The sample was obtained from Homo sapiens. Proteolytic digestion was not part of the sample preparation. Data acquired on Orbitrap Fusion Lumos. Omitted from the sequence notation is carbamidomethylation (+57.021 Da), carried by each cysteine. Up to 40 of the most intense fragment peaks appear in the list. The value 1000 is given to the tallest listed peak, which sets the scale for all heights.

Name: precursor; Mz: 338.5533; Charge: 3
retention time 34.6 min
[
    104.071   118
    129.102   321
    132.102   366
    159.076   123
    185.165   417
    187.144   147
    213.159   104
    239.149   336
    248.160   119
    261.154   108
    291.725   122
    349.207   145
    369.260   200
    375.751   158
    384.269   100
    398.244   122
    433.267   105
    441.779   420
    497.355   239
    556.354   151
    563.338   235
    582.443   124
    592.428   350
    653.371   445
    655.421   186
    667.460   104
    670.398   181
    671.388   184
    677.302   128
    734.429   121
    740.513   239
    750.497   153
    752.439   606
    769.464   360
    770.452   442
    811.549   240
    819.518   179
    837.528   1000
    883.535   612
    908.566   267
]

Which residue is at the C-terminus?
Leucine or isoleucine, L/I.

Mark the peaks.
y(1) = 132.102, b(2) = 213.159, b(3) = 369.260, b(4) = 497.355, b(6) = 667.460, b(8)^2 = 441.779, y(8)-NH3 = 883.535, b(5)-H2O = 592.428, b(7)-H2O = 750.497, b(7)-H2O^2 = 375.751, b(8)-NH3^2 = 433.267, a(2) = 185.165, int VRK = 384.269

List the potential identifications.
{"IVRKIGTNL": "95%"}

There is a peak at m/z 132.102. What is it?
mz=132.102; ion=y(1); description=the last residue (L), charge 1+

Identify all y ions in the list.
y1.

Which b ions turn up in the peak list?
b2, b3, b4, b6 and b8.